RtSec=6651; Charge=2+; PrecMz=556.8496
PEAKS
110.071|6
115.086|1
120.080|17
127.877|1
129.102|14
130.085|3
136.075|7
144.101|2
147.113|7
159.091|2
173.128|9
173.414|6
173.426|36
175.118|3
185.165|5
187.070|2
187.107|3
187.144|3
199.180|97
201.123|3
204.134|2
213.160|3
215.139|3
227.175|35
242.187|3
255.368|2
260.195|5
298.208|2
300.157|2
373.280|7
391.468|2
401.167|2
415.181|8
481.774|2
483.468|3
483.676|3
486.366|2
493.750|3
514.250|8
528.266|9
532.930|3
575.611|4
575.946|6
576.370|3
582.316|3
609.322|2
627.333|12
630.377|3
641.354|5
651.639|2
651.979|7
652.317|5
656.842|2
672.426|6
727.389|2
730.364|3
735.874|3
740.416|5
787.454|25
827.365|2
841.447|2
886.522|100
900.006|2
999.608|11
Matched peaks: y8 886.522 | a2 199.180 | b2 227.175 | y7 787.454 | y1-H2O 129.102 | b6 627.333 | y9 999.608 | int(DDAL) 415.181 | y1 147.113 | y3 373.280 | y6 672.426 | b7 740.416 | y2 260.195 | int(IV-CO) 185.165 | y1-NH3 130.085 | int(IV) 213.160 | y2-H2O 242.187 | b6-H2O 609.322 | int(VDDA) 401.167 | int(DAL) 300.157 | y4 486.366 | int(DA) 187.070
Peptide: IIVDDALLLK (0.99)
Calculated mass: 1111.6853 Da
Precursor mass error: -0.6 ppm
Intensity explained: 65%
Cleavages seen: 8 of 9
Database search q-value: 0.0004

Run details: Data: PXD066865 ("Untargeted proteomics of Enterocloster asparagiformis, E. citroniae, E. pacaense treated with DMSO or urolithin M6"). Conditions of this sample: material: cell lysate; treatment: vehicle (DMSO); time: 4 h. The protease here was trypsin. Instrument | Orbitrap Fusion.